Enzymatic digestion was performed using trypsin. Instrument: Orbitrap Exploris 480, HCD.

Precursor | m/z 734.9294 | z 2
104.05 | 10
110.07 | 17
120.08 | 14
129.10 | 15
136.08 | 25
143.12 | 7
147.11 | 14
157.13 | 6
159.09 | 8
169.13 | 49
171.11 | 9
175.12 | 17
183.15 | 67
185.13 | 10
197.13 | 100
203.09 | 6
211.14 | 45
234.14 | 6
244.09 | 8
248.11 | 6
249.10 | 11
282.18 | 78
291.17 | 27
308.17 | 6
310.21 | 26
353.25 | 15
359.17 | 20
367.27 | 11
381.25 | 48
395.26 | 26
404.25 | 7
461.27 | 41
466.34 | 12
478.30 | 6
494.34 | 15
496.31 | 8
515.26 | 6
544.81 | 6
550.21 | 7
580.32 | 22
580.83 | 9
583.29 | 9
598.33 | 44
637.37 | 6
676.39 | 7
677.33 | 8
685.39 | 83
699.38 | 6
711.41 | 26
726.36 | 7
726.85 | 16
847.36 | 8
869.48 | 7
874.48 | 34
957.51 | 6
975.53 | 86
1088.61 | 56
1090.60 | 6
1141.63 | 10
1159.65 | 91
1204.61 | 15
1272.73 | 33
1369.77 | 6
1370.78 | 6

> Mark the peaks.
110.07: imm H
129.10: y1-H2O
136.08: imm Y
143.12: int(GI-CO)
147.11: y1
157.13: int(IA-CO)
169.13: a2
171.11: int(GI)
183.15: int(PI-CO)
185.13: int(IA)
197.13: b2
211.14: int(PI)
234.14: y2
282.18: int(PIA)
291.17: y3
308.17: int(IHG)
310.21: b3
353.25: a4
381.25: b4
395.26: int(PIAL)
404.25: y4
461.27: y5
466.34: a5
494.34: b5
496.31: int(PIALT)
515.26: int(TYIH)
544.81: y10++
580.32: y11++
598.33: y6
676.39: y13-H2O++
685.39: y13++
711.41: y7
874.48: y8
957.51: y9-H2O
975.53: y9
1088.61: y10
1141.63: y11-H2O
1159.65: y11
1272.73: y12

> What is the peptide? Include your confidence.
VPIALTYIHGIGSK (prob. 0.99)

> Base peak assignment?
The peak at m/z 197.13 is assigned to b2, which represents the first 2 residues (VP), charge 1+.

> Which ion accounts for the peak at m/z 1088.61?
m/z 1088.61: y10, the last 10 residues (LTYIHGIGSK), charge 1+.

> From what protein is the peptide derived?
Small ribosomal subunit protein uS13 (rpsM, A1B050), residues 15 to 28.

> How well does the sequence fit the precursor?
The m/z calculates to 734.9298, so the error is -0.5 ppm.